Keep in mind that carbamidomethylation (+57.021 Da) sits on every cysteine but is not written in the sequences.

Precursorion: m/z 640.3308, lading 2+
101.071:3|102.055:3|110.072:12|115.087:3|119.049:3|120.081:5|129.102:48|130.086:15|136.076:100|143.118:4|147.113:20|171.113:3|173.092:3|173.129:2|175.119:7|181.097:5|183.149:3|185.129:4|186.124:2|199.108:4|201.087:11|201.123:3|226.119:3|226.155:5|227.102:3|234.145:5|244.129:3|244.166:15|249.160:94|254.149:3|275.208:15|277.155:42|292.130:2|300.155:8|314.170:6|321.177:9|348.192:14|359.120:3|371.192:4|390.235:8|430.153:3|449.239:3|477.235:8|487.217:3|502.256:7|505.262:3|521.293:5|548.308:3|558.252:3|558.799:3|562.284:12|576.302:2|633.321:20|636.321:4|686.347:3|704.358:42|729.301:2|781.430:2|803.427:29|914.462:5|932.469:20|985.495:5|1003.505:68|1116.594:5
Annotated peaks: {"147.113": "y1 +K", "275.208": "y2 +K", "390.235": "y3 +D", "505.262": "y4 +D", "562.284": "y5 +G", "633.321": "y6 +A", "704.358": "y7 +A", "803.427": "y8 +V", "932.469": "y9 +E", "1003.505": "y10 +A", "502.256": "y10 2+", "1116.594": "y11 +L", "558.799": "y11 2+", "277.155": "b2 +YL", "348.192": "b3 +A", "477.235": "b4 +E", "576.302": "b5 +V", "129.102": "y1-H2O", "130.086": "y1-NH3", "686.347": "y7-H2O", "914.462": "y9-H2O", "985.495": "y10-H2O", "249.160": "a2", "449.239": "a4", "548.308": "a5", "143.118": "VA-CO internal", "171.113": "VA internal", "173.092": "AE-CO internal", "185.129": "LA internal", "201.087": "AE internal", "244.129": "DK internal", "300.155": "AEV internal", "314.170": "LAE internal", "359.120": "AGDD internal", "371.192": "AEVA internal", "102.055": "imm. E", "136.076": "imm. Y"}
Possible identities:
  YLAEVAAGDDKK (99%)
Error: +1.1 ppm
Protein match: 14-3-3 protein zeta/delta (YWHAZ, P63104)
Taxon: Homo sapiens
Precursor neutral mass: 1278.647 Da

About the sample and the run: The study covers Homo sapiens and Mycobacterium tuberculosis H37Rv. Experimental condition: material: exhaled breath condensate; extract: total protein, trypsin digest. Proteolysis: trypsin. Instrument of acquisition: Q Exactive HF-X.